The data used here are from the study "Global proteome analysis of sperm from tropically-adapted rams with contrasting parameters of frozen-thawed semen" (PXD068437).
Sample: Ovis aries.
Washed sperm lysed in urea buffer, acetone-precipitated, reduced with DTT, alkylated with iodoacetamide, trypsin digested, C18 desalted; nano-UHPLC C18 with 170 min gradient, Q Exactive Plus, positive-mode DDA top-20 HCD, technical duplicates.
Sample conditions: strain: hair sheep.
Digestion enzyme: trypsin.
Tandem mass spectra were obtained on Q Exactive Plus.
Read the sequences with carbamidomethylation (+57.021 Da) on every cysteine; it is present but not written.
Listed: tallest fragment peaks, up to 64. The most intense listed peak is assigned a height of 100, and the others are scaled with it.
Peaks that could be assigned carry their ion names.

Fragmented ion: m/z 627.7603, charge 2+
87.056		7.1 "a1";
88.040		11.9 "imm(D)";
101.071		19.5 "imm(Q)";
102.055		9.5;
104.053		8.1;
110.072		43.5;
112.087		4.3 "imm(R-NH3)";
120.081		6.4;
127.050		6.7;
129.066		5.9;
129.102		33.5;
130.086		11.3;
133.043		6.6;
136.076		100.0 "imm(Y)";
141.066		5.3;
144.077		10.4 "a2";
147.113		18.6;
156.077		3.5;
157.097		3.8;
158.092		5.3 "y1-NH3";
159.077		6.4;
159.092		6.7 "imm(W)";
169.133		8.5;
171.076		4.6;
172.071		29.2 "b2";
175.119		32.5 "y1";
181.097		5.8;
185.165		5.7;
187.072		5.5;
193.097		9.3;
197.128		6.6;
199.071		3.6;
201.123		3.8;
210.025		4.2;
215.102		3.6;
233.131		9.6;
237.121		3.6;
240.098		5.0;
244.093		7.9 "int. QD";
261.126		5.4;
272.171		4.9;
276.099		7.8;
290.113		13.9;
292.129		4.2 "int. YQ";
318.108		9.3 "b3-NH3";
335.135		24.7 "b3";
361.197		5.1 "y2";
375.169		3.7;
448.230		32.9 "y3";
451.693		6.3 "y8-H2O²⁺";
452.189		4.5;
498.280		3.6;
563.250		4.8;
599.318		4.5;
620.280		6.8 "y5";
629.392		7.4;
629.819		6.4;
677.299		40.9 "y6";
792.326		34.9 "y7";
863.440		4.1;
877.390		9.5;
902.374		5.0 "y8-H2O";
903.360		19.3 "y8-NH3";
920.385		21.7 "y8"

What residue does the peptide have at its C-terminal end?
R = arginine.

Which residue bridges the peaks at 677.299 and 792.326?
Spacing 115.027 -> aspartate (D), residue mass 115.027.

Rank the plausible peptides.
NGYQDGGDSWR - 99%

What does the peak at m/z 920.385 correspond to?
m/z 920.385, ion y8, the last 8 residues (QDGGDSWR), charge 1+.

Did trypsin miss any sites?
It has none.